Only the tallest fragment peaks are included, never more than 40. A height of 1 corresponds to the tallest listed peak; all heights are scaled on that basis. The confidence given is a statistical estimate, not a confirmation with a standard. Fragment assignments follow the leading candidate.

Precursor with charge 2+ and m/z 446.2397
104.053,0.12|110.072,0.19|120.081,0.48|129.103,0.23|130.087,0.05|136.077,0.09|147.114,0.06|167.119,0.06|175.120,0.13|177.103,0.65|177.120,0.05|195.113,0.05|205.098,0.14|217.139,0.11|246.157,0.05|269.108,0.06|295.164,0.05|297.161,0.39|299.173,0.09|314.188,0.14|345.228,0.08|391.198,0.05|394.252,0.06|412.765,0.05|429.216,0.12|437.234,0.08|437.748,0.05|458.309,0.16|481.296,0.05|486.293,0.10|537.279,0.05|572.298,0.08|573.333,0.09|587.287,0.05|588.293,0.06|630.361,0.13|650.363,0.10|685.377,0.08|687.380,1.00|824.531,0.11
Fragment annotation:
m/z 120.08: imm(F)
m/z 175.12: y1
m/z 177.10: a2
m/z 205.10: b2
m/z 246.16: y2
m/z 345.23: y3
m/z 437.23: p-H2O++
m/z 458.31: y4
m/z 573.33: y5
m/z 630.36: y6
m/z 687.38: y7
Leading candidate: GFGGDLVAR (prob. 99%)
Monoisotopic mass: 890.4610 Da; Cleavages seen: 7 of 8; Observed mass: 890.465 Da

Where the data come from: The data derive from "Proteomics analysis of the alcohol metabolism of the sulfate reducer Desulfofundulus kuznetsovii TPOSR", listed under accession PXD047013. Organism: Desulfofundulus sp. TPOSR. Conditions of this sample: strain: TPOSR (DSM 110707); genome: GCF_011393055.1; material: cells; treatment: lactate (20 mM) as electron donor; time: mid-exponential phase. The proteins were cleaved with trypsin. Instrument used: Orbitrap Exploris 480. Fragmentation used: HCD.